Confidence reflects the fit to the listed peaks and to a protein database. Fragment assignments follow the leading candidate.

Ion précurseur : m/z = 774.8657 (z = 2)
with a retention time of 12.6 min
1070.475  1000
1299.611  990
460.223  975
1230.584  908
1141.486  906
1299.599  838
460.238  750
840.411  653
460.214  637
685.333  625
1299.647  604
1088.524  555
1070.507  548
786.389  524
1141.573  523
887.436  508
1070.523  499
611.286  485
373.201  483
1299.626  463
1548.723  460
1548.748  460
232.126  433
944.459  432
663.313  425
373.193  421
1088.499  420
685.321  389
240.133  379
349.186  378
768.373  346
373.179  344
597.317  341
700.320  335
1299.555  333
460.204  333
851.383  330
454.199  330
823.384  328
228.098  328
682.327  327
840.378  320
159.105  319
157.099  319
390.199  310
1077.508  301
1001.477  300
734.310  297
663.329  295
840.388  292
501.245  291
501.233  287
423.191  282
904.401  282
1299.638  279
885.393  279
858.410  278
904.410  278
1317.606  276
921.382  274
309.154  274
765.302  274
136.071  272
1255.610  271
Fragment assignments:
  157.099 a2
  232.126 y2
  373.179 y4-NH3
  373.193 internal-PFQ
  390.199 y4
  460.223 b4
  685.333 b6
  768.373 b7-H2O
  786.389 b7
  887.436 b8
  944.459 b9
  1001.477 b10
  1070.475 b11-H2O
  1088.499 b11
  1230.584 b13
  1299.599 b14-H2O
  1317.606 b14
  1548.748 prec
Call: SPFQPQTTGGSAASVN
Chance of being right: 90%
Next best: none in contention
PTMs: none
Elemental formula: C65H101N19O25
Precursor error: -3.1 ppm
Matched intensity: 34%
Bonds covered: 10 of 15
Source protein: Arf-GAP domain and FG repeat-containing protein 1 (AGFG1, P52594)
Residues: 264-279
Organism: Homo sapiens
Neutral mass: 1547.717 Da
Order not shown by the fragments: S1-Q4, P5-Q6, V15-N16

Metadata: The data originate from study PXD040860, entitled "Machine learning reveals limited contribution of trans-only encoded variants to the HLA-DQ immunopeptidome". Taxonomy: Homo sapiens. HLA-DQ-bound peptides were purified with an HLA-DQ-specific antibody from 16 HLA-homozygous B lymphoblastoid cell lines covering 14 frequent HLA-DQ molecules. The data were used to train and evaluate a peptide presentation predictor and to test whether trans-only HLA-DQ alpha/beta variants contribute to the HLA-DQ immunopeptidome. Each cell line's eluate was fractionated by reversed-phase HPLC, and each fraction was run separately. The sample: run type: fraction series; strain: IHW09090; material: HLA-homozygous B lymphoblastoid cells; medium: RPMI with 15% fetal bovine serum and sodium pyruvate; extract: HLA-DQ-bound peptides (SPVL3 antibody affinity eluate); fraction: RP-HPLC fraction 17. The spectra come from peptides that were not subjected to protease digestion. The instrument was TripleTOF 5600.